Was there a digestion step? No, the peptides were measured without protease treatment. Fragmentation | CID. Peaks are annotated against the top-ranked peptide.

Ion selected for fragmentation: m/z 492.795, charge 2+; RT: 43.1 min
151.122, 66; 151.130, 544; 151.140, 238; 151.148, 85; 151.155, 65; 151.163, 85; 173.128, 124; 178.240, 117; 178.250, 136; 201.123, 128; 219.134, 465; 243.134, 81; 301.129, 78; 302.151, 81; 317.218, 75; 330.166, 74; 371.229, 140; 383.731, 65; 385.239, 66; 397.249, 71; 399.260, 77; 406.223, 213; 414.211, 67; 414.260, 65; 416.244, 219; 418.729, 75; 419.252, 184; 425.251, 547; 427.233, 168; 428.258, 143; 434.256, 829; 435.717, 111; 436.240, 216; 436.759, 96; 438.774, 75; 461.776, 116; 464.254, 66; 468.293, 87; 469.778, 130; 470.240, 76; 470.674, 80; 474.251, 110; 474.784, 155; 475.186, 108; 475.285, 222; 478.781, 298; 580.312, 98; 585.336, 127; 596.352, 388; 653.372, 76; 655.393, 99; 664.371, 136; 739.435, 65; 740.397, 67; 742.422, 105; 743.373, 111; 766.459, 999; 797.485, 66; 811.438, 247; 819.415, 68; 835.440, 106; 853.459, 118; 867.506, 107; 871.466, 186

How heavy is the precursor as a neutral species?
983.575 Da, found by subtracting 1.00728 from the m/z and multiplying the difference by 2.

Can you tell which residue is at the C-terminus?
V (valine).

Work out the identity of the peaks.
b7 (766.459); b8++ (434.256); b8-H2O++ (425.251); y2 (219.134); b5 (596.352); y4-H2O (371.229); y2-H2O (201.123); b8 (867.506); b4 (468.293); b6 (653.372); b7++ (383.731)

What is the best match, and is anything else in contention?
TPRIQGLTV
Estimated probability: 98%

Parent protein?
Cytoplasmic dynein 1 heavy chain 1 (DYNC1H1, Q14204), residues 3921 to 3929.